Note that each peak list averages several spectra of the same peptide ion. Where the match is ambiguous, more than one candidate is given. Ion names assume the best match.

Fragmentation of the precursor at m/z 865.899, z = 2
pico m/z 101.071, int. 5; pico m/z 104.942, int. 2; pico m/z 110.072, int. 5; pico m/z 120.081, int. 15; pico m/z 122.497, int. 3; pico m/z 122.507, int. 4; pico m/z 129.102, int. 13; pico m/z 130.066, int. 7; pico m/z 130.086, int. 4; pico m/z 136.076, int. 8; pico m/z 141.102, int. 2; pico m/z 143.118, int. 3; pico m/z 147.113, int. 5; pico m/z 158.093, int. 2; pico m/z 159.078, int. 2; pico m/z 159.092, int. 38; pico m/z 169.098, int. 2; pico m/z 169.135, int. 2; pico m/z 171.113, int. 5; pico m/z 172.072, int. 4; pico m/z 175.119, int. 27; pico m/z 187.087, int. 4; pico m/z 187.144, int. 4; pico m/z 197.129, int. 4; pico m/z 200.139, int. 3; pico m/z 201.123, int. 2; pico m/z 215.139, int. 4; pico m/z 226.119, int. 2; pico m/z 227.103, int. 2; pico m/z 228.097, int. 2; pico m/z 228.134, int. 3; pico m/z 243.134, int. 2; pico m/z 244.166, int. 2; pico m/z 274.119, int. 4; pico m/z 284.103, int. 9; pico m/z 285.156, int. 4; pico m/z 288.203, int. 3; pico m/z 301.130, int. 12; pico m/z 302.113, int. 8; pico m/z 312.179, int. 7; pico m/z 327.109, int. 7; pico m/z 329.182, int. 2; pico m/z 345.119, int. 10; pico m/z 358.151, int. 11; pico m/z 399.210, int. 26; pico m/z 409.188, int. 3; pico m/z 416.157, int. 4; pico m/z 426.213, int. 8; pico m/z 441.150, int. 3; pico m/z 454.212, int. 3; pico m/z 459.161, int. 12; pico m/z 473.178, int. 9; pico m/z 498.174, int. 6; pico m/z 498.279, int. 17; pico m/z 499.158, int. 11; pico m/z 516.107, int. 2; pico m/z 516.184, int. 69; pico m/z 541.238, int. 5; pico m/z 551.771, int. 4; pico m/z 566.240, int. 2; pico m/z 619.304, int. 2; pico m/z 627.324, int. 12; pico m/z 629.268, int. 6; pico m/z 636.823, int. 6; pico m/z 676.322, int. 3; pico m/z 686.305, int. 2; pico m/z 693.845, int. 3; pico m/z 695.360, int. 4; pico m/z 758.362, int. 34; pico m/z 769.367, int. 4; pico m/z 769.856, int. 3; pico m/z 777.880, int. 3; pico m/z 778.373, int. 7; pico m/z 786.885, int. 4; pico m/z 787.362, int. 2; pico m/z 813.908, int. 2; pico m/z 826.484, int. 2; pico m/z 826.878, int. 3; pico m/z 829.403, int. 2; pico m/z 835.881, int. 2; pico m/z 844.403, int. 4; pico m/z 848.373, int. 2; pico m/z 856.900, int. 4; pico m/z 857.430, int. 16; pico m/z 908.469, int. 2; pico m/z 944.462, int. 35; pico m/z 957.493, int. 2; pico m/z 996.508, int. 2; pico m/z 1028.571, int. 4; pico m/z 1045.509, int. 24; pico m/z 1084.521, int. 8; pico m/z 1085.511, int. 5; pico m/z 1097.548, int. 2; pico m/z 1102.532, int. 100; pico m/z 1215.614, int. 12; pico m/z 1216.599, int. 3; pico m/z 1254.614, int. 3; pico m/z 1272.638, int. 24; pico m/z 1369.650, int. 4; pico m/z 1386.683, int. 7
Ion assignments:
175.119 → y1+ +R
312.179 → y2+ +H
399.210 → y3+ +S
498.279 → y4+ +V
627.324 → y5+ +E
758.362 → y6+ +M
857.430 → y7+ +V
944.462 → y8+ +S
1045.509 → y9+ +T
1102.532 → y10+ +G
551.771 → y10++
1215.614 → y11+ +L
1272.638 → y12+ +G
636.823 → y12++
1386.683 → y13+ +N
693.845 → y13++
786.885 → y14++ +W
345.119 → b2+ +[Carbamyl]-DW
459.161 → b3+ +N
516.184 → b4+ +G
629.268 → b5+ +L
158.093 → y1-NH3+
1084.521 → y10-H2O+
1085.511 → y10-NH3+
1369.650 → y13-NH3+
777.880 → y14-H2O++
778.373 → y14-NH3++
327.109 → b2-H2O+
441.150 → b3-H2O+
498.174 → b4-H2O+
499.158 → b4-NH3+
856.900 → precursor-H2O++
143.118 → int(GL-CO)
159.078 → int(GT)
171.113 → int(GL)
172.072 → int(NG)
228.134 → int(GLG)
285.156 → int(NGL)
301.130 → int(WN)
329.182 → int(GLGT)
358.151 → int(WNG)
110.072 → imm(H)
159.092 → imm(W)
1216.599 → y11+ isotope
Interpretation: [Carbamyl]-DWNGLGTSVMEVSHR
Match confidence: high, 99%
Monoisotopic mass: 1729.7842 Da; Backbone bonds with an ion: 14 of 14; Protein match: Phosphoserine aminotransferase (serC, P23721); Residues: 28-42; Species: Escherichia coli

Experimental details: Sample species: Escherichia coli. Fragmentation used: HCD.